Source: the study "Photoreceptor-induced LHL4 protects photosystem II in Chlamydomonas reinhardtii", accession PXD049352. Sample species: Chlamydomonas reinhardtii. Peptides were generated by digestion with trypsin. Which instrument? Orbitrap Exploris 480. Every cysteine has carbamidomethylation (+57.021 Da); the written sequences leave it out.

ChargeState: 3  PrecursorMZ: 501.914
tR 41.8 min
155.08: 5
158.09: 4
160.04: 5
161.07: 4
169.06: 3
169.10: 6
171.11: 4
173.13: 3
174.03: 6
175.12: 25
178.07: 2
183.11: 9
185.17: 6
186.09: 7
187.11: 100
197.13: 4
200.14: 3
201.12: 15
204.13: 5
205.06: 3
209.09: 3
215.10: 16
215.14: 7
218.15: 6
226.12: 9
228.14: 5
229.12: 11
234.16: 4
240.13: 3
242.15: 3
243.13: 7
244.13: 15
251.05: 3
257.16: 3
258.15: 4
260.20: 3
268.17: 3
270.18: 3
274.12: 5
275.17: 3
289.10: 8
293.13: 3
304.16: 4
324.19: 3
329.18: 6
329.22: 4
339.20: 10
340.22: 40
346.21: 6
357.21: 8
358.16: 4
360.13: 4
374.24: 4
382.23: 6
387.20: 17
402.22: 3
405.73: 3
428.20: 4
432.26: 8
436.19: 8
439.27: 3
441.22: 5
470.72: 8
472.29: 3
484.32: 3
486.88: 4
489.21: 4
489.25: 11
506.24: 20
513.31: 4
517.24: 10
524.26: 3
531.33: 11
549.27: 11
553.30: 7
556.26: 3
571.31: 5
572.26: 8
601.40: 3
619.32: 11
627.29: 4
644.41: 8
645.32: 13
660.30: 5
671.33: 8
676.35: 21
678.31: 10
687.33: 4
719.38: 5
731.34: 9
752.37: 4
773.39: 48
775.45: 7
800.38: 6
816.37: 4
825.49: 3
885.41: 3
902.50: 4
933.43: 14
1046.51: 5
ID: DVDKLCPGLCQAK - firm, 99%
Modifications: only the fixed ones
Molecular formula: C62H106N18O21S2
Calculated mass: 1502.7221 Da
Organism: Chlamydomonas reinhardtii
Precursor neutral mass: 1502.720 Da
Order not shown by the fragments: D1-V2, D3-K4, A12-K13
Annotation: [(155.08, "internal-PG"), (171.11, "internal-GL"), (187.11, "a(2)"), (200.14, "y(2)-H2O"), (201.12, "y(2)-NH3"), (215.10, "b(2)"), (218.15, "y(2)"), (244.13, "internal-DK"), (268.17, "internal-PGL"), (274.12, "internal-LC"), (289.10, "internal-CQ"), (329.18, "y(3)-NH3"), (346.21, "y(3)"), (357.21, "internal-DKL"), (360.13, "internal-CQA"), (387.20, "y(7)^2"), (402.22, "internal-KLC"), (428.20, "internal-LCPG"), (489.21, "y(4)-NH3"), (506.24, "y(4)"), (517.24, "internal-DKLC"), (553.30, "b(5)-H2O"), (556.26, "internal-PGLCQ"), (571.31, "b(5)"), (619.32, "y(5)"), (627.29, "internal-PGLCQA"), (645.32, "y(11)^2"), (676.35, "y(6)"), (731.34, "b(6)"), (752.37, "prec^2"), (773.39, "y(7)"), (885.41, "b(8)"), (933.43, "y(8)"), (1046.51, "y(9)")]